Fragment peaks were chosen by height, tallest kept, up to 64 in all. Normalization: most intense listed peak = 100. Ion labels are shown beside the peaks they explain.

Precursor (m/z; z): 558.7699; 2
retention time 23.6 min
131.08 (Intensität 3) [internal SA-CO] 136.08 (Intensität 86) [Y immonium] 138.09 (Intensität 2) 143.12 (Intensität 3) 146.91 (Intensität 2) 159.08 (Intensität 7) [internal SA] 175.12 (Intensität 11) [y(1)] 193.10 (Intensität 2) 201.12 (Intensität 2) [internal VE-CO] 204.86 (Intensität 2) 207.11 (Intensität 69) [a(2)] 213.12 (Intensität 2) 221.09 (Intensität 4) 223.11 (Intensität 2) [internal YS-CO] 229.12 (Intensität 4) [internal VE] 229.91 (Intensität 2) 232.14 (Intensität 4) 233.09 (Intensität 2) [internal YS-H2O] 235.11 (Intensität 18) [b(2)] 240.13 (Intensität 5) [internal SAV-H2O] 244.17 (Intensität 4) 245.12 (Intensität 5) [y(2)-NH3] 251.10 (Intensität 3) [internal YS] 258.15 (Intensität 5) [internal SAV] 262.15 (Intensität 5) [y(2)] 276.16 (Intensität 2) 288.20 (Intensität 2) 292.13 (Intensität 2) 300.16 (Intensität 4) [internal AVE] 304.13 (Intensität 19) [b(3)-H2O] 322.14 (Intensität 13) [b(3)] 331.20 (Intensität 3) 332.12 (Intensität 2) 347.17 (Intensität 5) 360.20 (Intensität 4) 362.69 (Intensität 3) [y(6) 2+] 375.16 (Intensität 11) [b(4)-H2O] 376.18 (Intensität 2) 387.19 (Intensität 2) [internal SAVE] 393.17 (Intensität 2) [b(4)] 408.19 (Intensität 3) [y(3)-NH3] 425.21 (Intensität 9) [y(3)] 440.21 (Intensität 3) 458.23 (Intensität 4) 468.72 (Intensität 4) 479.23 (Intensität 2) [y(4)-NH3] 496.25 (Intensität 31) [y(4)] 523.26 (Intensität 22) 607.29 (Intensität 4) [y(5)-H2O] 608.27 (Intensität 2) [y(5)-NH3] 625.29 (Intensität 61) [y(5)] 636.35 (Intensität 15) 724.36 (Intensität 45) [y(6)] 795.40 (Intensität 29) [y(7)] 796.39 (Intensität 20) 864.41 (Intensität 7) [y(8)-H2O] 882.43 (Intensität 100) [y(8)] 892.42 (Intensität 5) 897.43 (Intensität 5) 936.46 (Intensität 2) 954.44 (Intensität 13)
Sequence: AYSAVEAYSR (0.99)
Cleavages seen: 8 of 9; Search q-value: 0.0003

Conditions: The enzyme used for digestion was trypsin. For these measurements the instrument was Q Exactive HF and fragmentation was done by HCD.